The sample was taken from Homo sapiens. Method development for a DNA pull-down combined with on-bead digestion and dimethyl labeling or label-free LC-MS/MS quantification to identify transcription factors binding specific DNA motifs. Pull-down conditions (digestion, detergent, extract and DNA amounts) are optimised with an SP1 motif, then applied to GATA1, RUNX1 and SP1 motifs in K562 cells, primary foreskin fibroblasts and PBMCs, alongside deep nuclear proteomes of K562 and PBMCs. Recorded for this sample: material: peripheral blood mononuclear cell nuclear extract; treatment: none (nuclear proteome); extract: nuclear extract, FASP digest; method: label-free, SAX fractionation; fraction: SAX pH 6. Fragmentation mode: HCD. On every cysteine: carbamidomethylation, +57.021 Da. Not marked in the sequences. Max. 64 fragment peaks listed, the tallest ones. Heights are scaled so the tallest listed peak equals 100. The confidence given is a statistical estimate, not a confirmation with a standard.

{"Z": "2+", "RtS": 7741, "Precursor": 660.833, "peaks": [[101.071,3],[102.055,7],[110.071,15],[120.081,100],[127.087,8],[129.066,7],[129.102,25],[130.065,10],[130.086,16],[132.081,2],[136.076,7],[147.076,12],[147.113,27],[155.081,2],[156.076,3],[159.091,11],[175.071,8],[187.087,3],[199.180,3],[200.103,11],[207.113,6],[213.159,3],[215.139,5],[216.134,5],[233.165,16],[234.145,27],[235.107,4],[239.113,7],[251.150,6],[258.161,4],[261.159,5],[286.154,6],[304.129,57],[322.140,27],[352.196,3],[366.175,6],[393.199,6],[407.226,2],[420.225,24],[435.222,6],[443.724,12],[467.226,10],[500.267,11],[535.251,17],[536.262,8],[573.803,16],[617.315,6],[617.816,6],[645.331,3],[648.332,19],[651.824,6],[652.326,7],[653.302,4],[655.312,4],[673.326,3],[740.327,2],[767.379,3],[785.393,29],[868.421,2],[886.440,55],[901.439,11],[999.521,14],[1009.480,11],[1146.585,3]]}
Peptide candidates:
#1 SSFITHLDWSK: 99%
Modified residues: none
Chemical formula: C61H89N15O18
Bonds covered: 10 of 10
From protein: Echinoderm microtubule-associated protein-like 3 (EML3, Q32P44)
Location: 726-736
Protein's organism: Homo sapiens
Peak identities: [(147.113, "y1"), (234.145, "y2"), (420.225, "y3"), (535.251, "y4"), (648.332, "y5"), (785.393, "y6"), (393.199, "y6²⁺"), (886.440, "y7"), (443.724, "y7²⁺"), (999.521, "y8"), (500.267, "y8²⁺"), (1146.585, "y9"), (573.803, "y9²⁺"), (617.315, "y10²⁺"), (175.071, "b2"), (322.140, "b3"), (435.222, "b4"), (673.326, "b6"), (901.439, "b8"), (129.102, "y1-H2O"), (130.086, "y1-NH3"), (216.134, "y2-H2O"), (767.379, "y6-H2O"), (868.421, "y7-H2O"), (304.129, "b3-H2O"), (655.312, "b6-H2O"), (147.076, "a2"), (407.226, "a4"), (645.331, "a6"), (651.824, "p-H2O²⁺"), (652.326, "p-NH3²⁺"), (207.113, "int. SF-CO"), (215.139, "int. IT"), (233.165, "int. FI-CO"), (235.107, "int. SF"), (239.113, "int. TH"), (251.150, "int. HL"), (261.159, "int. FI"), (352.196, "int. ITH"), (366.175, "int. HLD"), (467.226, "int. THLD"), (110.071, "immonium H"), (120.081, "immonium F"), (159.091, "immonium W"), (617.816, "y10²⁺ M+1")]